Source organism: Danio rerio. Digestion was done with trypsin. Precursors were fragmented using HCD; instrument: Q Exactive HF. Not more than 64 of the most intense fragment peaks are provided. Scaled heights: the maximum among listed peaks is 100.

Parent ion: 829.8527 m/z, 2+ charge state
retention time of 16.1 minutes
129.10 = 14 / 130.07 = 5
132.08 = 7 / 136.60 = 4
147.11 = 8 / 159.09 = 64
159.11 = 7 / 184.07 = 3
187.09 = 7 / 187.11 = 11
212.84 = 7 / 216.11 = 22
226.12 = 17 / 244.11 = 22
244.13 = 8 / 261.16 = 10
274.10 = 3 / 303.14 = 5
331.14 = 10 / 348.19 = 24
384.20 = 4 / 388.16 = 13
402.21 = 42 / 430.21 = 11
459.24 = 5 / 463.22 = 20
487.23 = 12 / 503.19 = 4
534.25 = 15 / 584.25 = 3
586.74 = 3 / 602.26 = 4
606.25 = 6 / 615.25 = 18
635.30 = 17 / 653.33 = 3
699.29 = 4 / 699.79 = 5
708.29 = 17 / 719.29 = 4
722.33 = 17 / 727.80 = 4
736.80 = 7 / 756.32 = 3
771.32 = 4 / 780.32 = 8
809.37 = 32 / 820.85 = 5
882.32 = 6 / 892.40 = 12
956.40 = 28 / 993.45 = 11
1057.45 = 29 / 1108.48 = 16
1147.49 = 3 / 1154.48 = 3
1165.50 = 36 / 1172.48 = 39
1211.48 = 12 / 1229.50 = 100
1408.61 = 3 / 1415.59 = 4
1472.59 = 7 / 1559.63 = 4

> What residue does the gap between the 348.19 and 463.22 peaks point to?
For a gap of 115.03, the match is aspartate (D), with residue mass 115.03.

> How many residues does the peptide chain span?
Number of residues: 16.

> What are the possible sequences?
1. VSGWGN(deam)TM(ox)SSTADSNK (confidence 99%)

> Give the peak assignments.
y1-H2O at 129.10, y1 at 147.11, immonium W at 159.09, a2 at 159.11, b2 at 187.11, internal-GW-CO at 216.11, b3-H2O at 226.12, internal-GW at 244.11, b3 at 244.13, y2 at 261.16, internal-GN(deam)T at 274.10, internal-SGW at 331.14, y3 at 348.19, internal-SGWG at 388.16, a4 at 402.21, b4 at 430.21, a5 at 459.24, y4 at 463.22, b5 at 487.23, y5 at 534.25, b6-H2O at 584.25, y11^2+ at 586.74, b6 at 602.26, y12-H2O^2+ at 606.25, y12^2+ at 615.25, y6 at 635.30, y13-H2O^2+ at 699.29, y13^2+ at 708.29, y7 at 722.33, y14-H2O^2+ at 727.80, y14^2+ at 736.80, y15^2+ at 780.32, y8 at 809.37, p-H2O^2+ at 820.85, y9-CH4SO at 892.40, y9 at 956.40, y10-CH4SO at 993.45, y10 at 1057.45, y11-CH4SO at 1108.48, y11-H2O at 1154.48, y12-CH4SO at 1165.50, y11 at 1172.48, y12-H2O at 1211.48, y12 at 1229.50, y14-CH4SO at 1408.61, y13 at 1415.59, y15 at 1559.63

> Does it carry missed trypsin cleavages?
There are none.

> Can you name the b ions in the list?
b2, b3, b4, b5 and b6.